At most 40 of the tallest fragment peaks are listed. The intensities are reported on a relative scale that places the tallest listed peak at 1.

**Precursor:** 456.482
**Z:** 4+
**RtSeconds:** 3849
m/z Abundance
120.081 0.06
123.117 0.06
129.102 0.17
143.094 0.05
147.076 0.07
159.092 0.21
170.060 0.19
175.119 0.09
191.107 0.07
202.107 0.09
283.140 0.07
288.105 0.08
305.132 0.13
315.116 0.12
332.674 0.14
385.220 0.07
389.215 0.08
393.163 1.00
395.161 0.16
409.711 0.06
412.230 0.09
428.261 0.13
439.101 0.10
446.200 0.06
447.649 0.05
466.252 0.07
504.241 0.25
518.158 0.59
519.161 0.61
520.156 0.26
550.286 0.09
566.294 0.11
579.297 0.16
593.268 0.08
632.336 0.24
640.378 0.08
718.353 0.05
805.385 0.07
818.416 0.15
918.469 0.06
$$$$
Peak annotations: {"175.119": "y(1) +R", "389.215": "y(3) +VD", "504.241": "y(4) +D", "632.336": "y(5) +K", "818.416": "y(6) +W", "409.711": "y(6)(2+)", "466.252": "y(7)(2+) +L", "566.294": "y(9)(2+) +AE", "550.286": "y(13)(3+)", "579.297": "y(14)(3+) +S", "446.200": "b(4)", "593.268": "b(5) +F", "147.076": "a(2)", "120.081": "imm F", "159.092": "imm W"}
First choice: SSDRFVAELWKDVDR 99%
Monoisotopic mass: 1821.9010 Da; Explained intensity: 28%; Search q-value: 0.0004; Taxon: Homo sapiens; Residues whose order the peaks leave open: D3-R4, A7-E8, V13-D14

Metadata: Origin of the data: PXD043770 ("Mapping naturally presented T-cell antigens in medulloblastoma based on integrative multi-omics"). Species sampled: Homo sapiens. Experimental condition: material: brain tumor tissue; clinical group: medulloblastoma; extract: HLA class II immunoprecipitation (Tü39 and L243). Digestion: none; peptides measured without protease treatment. Fragment spectra were generated by HCD and measured on Orbitrap Fusion Lumos.